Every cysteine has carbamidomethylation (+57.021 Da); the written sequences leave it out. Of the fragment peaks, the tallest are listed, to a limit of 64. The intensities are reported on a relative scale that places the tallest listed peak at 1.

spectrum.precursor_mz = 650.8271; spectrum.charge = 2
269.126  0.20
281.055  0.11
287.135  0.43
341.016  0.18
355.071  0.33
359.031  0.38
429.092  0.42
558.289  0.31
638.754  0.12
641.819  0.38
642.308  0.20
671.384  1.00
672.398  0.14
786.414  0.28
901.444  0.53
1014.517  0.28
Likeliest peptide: ANTLDDPEAARK
Posterior probability: 90%
PTMs: none; Mass error: -1.7 ppm; Backbone bonds with an ion: 5 of 11; Protein match: Conserved domain protein (MXAN_5701, Q1D0I4); Residues: 63-74
Peak assignments:
y_6+: 671.384
y_8+: 901.444
b_3+: 287.135
parent-H2O++: 641.819
y_10++: 558.289
y_7+: 786.414
y_9+: 1014.517
parent-NH3++: 642.308
b_3-H2O+: 269.126

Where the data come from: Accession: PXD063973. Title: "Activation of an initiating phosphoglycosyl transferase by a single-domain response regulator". Derived from Myxococcus xanthus DK 1622. Proteins were digested with trypsin. Which instrument and fragmentation? Orbitrap Exploris 480 and HCD.